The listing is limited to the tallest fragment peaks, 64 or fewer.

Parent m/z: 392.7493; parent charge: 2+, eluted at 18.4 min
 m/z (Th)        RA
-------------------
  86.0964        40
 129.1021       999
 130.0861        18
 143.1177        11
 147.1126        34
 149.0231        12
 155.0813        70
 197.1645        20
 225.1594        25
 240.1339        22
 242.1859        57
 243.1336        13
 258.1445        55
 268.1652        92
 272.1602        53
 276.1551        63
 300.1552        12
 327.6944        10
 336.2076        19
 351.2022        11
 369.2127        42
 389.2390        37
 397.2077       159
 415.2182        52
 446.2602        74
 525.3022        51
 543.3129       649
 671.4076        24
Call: LKPGLEK
Reliability: secure
Could also be: none
Elemental formula: C36H65N9O10 | Precursor mass error: -1.8 ppm | Intensity explained: 94% | Cleavages seen: 6 of 6 | Source protein: 2',3'-cyclic-nucleotide 3'-phosphodiesterase (CNP, A0A096P5R1) | Position in protein: 177-183 | Observed mass: 783.484 Da | Residues whose order the peaks leave open: none
Ions assigned:
  147.1126 y1
  276.1551 y2
  389.2390 y3
  446.2602 y4
  543.3129 y5
  272.1602 y5^2+
  671.4076 y6
  336.2076 y6^2+
  242.1859 b2
  129.1021 y1-H2O
  130.0861 y1-NH3
  258.1445 y2-H2O
  525.3022 y5-H2O
  327.6944 y6-NH3^2+
  225.1594 b2-NH3
  155.0813 PG internal
  243.1336 LE internal
  268.1652 PGL internal
  300.1552 GLE internal
  397.2077 PGLE internal
  86.0964 Imm-L/I

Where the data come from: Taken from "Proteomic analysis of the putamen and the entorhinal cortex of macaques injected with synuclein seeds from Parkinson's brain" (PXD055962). Recorded for this sample: organism: Papio (baboon). Digested with trypsin. These are HCD spectra acquired on Orbitrap Fusion Lumos.